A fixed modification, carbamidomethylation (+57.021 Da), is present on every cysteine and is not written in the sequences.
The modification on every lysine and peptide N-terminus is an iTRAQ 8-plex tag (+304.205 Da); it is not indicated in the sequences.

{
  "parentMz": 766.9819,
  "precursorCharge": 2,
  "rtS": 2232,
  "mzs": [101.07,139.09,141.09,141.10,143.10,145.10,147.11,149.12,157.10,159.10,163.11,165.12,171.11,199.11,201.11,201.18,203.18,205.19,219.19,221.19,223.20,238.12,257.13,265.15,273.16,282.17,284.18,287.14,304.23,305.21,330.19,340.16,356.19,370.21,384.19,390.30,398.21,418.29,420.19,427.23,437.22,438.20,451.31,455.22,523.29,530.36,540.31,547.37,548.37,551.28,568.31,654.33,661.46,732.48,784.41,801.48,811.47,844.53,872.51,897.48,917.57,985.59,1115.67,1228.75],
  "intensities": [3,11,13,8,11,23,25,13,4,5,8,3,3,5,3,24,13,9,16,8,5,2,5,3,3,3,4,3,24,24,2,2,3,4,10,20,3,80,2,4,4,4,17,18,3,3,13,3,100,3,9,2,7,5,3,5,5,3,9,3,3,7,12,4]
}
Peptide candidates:
  LPTGQALPK (near certain)
Mods: only the fixed ones
Monoisotopic mass: 1531.9547 Da
Precursor error: -3.6 ppm
Bond coverage: 6 of 8
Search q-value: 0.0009
Protein: Agrin (AGRN, A0A452DTQ8)
Precursor neutral mass: 1531.949 Da
Labelled peaks: 101.07 Imm-Q; 171.11 internal PT-CO; 199.11 internal PT; 287.14 internal TGQ; 305.21 cleaved tag; 384.19 internal PTGQ; 390.30 a1; 418.29 b1; 451.31 y1; 455.22 internal PTGQA; 530.36 y2-H2O; 548.37 y2; 568.31 internal PTGQAL; 661.46 y3; 732.48 y4; 801.48 b5; 872.51 b6; 917.57 y6; 985.59 b7; 1115.67 y8

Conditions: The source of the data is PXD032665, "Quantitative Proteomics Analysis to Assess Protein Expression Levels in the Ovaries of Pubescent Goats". The sample is from Capra hircus. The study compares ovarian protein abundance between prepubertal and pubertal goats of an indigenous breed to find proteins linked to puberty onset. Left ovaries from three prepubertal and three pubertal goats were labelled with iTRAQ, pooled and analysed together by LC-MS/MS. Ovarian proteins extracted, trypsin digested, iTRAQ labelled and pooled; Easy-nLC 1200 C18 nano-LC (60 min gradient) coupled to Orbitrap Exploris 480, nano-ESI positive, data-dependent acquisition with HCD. Conditions of this sample: strain: Anhui white goat; material: ovary; itraq mix: prepubertal and pubertal ovaries. Proteolytic enzyme: trypsin.